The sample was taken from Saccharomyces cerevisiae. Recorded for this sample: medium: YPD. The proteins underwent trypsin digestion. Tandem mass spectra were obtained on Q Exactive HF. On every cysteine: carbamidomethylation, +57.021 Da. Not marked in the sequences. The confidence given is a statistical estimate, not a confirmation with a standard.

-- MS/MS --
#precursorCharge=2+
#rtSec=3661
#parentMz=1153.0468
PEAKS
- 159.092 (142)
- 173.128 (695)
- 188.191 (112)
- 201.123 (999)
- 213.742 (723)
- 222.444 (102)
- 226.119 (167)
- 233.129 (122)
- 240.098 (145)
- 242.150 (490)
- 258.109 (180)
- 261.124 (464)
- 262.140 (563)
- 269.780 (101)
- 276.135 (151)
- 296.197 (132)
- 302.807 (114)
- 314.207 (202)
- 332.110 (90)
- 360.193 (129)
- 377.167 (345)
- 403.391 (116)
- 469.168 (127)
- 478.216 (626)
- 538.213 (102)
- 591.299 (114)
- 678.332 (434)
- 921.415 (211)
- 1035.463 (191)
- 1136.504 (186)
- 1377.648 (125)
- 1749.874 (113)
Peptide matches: {"SLLQEQNDLQTNNESLTDDK": "high, 99%"}
Chemical formula: C93H153N27O41
Share of listed intensity explained: 67%
Backbone bonds with an ion: 11 of 19
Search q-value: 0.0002
Stretches of unproven order: S1-L2, Q4-D8, L9-Q10, N13-E14, D19-K20
Annotation:
262.14: y2
377.17: y3
478.22: y4
591.30: y5
678.33: y6
921.42: y8
1035.46: y9
1136.50: y10
1377.65: y12
201.12: b2
314.21: b3
296.20: b3-H2O
173.13: a2
240.10: int QE-H2O
242.15: int LQ
258.11: int QE
332.11: int TDD